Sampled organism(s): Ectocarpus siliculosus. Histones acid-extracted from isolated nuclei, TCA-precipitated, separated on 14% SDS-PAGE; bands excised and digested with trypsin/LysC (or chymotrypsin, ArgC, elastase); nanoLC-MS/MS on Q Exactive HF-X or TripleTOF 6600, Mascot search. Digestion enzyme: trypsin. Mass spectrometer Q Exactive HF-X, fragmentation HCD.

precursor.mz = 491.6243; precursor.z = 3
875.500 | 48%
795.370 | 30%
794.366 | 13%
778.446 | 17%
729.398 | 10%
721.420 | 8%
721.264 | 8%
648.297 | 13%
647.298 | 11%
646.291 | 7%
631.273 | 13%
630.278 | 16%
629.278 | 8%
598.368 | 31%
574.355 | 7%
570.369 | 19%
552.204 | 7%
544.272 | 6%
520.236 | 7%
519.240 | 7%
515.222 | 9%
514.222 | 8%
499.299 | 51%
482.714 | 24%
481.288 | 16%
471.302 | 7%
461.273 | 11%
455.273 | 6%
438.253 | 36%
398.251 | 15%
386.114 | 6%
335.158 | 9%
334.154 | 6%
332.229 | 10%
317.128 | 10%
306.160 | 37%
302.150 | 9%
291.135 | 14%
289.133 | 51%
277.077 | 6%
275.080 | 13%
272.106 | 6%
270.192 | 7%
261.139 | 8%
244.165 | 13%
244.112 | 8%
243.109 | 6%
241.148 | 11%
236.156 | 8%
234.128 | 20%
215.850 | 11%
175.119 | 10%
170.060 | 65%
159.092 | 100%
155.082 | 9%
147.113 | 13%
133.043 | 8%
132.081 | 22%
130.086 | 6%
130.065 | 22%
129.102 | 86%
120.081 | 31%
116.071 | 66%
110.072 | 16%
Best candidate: RLQTVPGFIEGKK [near certain]
Modified residues: none
Theoretical neutral mass: 1471.8511 Da
Precursor error: -0.0 ppm
Share of listed intensity explained: 37%
Cleavages seen: 10 of 12
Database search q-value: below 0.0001
Organism: Ectocarpus siliculosus
Measured neutral mass: 1471.851 Da
Ions assigned: 129.102 = y1-H2O; 499.299 = b4; 875.500 = y8; 438.253 = y8²⁺; 120.081 = imm(F); 598.368 = b5; 570.369 = a5; 778.446 = y7; 481.288 = b4-H2O; 398.251 = b3; 147.113 = y1; 461.273 = y4; 241.148 = b4-H2O²⁺; 332.229 = y3; 302.150 = internal PGF; 721.420 = y6; 574.355 = y5; 471.302 = a4; 270.192 = b2; 130.086 = y1-NH3